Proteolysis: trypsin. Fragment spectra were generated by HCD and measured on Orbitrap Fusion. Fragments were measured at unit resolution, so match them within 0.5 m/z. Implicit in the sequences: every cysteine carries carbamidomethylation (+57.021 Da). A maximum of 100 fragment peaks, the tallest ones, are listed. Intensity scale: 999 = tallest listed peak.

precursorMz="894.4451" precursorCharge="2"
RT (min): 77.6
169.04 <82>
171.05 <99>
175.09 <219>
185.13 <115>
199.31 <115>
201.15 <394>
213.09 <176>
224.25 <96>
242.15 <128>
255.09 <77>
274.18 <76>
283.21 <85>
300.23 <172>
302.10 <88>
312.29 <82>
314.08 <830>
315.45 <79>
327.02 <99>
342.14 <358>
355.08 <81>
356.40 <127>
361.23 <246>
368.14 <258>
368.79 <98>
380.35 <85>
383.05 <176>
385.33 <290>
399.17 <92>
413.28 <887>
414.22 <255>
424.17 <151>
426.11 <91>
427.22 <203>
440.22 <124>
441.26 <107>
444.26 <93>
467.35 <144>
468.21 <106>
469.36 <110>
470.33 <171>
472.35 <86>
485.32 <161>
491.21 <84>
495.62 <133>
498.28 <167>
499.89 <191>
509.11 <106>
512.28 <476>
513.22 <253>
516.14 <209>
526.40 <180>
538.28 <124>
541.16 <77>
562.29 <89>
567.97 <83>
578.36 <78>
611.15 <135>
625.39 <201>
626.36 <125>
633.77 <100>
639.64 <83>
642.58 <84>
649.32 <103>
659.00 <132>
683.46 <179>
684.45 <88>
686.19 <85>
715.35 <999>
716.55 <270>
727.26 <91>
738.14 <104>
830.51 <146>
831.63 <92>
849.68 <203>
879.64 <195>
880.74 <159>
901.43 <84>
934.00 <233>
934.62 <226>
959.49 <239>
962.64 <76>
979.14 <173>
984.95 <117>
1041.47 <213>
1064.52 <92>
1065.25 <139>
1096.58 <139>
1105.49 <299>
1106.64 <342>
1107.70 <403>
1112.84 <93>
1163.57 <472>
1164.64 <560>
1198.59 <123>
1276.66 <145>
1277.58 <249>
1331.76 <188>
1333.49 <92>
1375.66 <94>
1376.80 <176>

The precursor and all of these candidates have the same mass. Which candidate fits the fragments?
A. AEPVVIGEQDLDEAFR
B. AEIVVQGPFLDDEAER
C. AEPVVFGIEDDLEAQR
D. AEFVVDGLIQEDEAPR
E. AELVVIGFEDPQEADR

E
Matched b and y ions stand at 2 for A, 8 for B, 2 for C, 5 for D and 15 for E.

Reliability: almost certain
Assigned peaks: 175.09 y1, 201.15 b2, 314.08 b3, 361.23 y3, 385.33 a4, 413.28 b4, 414.22 b4 isotope, 512.28 b5, 625.39 b6, 715.35 y6, 738.14 y13^2+, 830.51 y7, 831.63 y7 isotope, 959.49 y8, 1106.64 y9, 1163.57 y10, 1276.66 y11, 1375.66 y12